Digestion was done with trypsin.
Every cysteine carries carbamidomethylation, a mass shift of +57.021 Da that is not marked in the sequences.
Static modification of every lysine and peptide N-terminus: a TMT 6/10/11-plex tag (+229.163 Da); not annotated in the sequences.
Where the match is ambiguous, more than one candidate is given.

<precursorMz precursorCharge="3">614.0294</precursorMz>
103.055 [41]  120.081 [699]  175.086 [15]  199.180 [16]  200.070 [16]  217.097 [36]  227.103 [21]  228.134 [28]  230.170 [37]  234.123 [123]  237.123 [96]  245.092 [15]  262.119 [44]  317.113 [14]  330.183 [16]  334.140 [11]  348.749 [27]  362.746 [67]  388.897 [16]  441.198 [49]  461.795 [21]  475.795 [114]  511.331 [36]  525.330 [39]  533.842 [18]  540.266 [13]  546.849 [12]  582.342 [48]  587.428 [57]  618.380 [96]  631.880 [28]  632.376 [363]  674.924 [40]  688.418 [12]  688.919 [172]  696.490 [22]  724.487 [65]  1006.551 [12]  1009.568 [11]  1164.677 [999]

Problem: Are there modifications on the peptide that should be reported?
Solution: No reportable modification.

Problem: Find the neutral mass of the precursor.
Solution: M = (m/z − 1.00728) × 3 = 1839.066 Da.

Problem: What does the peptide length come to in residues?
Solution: Peptide length = 12 residues.

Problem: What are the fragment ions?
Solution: y2 237.123 | b1 587.428 | b2 724.487 | b2 2+ 362.746 | b4 2+ 475.795 | b5 2+ 525.330 | b6 1164.677 | b7 2+ 632.376 | b8 2+ 688.919 | y3-NH3 334.140 | a2 696.490 | internal PE 227.103 | internal IN 228.134 | internal NF-CO 234.123 | internal NF 262.119 | internal PEVD 441.198 | internal PEVDV 540.266 | immonium F 120.081 | whole tag 230.170

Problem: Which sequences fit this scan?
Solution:
- KHPEVDVLINFA - 0.99